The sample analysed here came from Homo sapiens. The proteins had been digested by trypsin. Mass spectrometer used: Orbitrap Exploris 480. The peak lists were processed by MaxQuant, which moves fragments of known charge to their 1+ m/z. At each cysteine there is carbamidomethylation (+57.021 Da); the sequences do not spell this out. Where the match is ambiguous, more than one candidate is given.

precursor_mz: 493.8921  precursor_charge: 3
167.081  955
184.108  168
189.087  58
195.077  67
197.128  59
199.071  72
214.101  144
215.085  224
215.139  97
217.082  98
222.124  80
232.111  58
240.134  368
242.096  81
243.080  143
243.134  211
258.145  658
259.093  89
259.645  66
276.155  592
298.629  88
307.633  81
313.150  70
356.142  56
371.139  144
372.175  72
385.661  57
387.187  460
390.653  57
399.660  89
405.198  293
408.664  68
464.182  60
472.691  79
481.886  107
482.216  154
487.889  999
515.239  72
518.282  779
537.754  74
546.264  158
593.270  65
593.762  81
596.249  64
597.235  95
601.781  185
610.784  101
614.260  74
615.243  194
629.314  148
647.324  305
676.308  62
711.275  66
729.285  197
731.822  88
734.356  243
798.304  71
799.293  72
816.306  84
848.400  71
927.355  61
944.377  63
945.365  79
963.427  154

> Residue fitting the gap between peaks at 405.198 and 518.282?
The gap equals 113.084 and corresponds to leucine or isoleucine (L/I), which has a residue mass of 113.084.

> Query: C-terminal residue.
K (lysine).

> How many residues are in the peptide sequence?
Length: 12 residues.

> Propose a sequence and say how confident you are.
  QMEKDNSELEEK (confidence 0.99)

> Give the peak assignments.
- internal SE-CO, 189.09
- internal SE-H2O, 199.07
- internal EL-CO, 215.14
- internal SE, 217.08
- a2, 232.11
- b2-H2O, 242.10
- b2-NH3, 243.08
- internal EL, 243.13
- y2-H2O, 258.15
- internal EE, 259.09
- y4++, 259.65
- y2, 276.16
- b5-H2O++, 307.63
- b3-H2O, 371.14
- internal ELE, 372.18
- y3-H2O, 387.19
- y3, 405.20
- b7-NH3++, 408.66
- b8-H2O++, 472.69
- y8++, 482.22
- parent-H2O+++, 487.89
- y4, 518.28
- y9-NH3++, 537.75
- y9++, 546.26
- y10-H2O++, 601.78
- y10++, 610.78
- b5-H2O, 614.26
- b5-NH3, 615.24
- y5-H2O, 629.31
- y5, 647.32
- y11++, 676.31
- b6-NH3, 729.29
- y6, 734.36
- y7, 848.40
- b8-H2O, 944.38
- b8-NH3, 945.37
- y8, 963.43

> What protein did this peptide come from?
DNA repair protein RAD50 (RAD50, Q92878), residues 281 to 292.